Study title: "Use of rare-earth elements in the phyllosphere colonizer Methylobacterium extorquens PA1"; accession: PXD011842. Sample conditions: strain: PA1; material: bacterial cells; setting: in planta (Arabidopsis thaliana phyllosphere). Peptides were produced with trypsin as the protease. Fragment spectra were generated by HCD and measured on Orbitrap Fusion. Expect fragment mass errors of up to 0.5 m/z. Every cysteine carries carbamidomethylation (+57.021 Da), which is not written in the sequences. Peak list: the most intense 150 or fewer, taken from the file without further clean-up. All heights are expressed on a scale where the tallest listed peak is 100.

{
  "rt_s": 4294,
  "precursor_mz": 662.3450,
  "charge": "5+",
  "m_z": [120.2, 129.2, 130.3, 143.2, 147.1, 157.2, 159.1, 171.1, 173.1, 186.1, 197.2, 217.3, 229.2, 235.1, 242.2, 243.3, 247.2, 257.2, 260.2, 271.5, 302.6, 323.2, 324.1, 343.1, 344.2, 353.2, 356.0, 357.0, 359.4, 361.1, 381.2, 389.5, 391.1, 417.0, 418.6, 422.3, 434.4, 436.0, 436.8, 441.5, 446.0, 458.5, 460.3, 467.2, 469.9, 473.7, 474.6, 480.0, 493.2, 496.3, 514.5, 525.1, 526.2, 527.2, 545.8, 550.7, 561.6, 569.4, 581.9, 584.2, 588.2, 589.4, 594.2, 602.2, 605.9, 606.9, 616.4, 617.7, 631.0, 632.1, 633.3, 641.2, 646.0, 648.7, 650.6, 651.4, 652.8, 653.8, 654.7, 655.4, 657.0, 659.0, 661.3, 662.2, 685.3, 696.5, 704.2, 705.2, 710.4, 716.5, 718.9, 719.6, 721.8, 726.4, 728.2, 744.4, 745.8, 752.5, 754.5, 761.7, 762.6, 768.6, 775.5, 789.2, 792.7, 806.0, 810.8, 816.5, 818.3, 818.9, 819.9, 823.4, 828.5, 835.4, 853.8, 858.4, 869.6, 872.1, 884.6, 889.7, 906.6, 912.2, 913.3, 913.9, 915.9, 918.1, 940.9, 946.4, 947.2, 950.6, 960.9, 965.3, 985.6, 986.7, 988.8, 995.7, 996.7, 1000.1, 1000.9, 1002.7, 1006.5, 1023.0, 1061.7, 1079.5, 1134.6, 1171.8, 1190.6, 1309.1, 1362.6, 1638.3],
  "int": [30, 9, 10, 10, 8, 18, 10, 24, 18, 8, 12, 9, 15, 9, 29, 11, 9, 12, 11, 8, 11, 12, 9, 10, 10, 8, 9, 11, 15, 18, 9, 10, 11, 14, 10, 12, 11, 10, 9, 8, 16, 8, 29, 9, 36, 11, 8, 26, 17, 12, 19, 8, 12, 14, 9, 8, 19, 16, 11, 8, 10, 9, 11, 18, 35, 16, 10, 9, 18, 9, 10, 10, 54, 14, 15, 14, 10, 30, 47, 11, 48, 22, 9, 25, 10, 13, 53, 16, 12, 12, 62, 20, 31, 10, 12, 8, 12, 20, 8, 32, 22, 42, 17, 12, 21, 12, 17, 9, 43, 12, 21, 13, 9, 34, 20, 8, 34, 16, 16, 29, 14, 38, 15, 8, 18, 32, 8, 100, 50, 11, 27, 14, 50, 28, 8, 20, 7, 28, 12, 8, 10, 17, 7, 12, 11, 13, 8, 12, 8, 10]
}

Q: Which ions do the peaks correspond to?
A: 946.4 y19^2 | 985.6 y9 | 654.7 y12^2 | 818.3 y15^2 | 912.2 y26^3 | 835.4 y24^3 | 761.7 y14^2 | 120.2 immonium F | 460.3 y4 | 242.2 b3 | 986.7 y9 M+1 | 659.0 precursor-H2O^5 | 995.7 y20^2 | 853.8 y16^2 | 775.5 y7 | 359.4 y3 | 229.2 y2-NH3 | 129.2 b2

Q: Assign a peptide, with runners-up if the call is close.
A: AGLADFETERDLVGGAAIDVHGKPLADETLAR - firm, 99%

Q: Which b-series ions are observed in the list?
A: b2 and b3.

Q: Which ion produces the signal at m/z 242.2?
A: At m/z 242.2: b3, corresponding to the first 3 residues (AGL), charge 1+.

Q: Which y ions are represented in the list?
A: y3, y4, y7, y9, y12, y14, y15, y16, y19, y20, y24 and y26.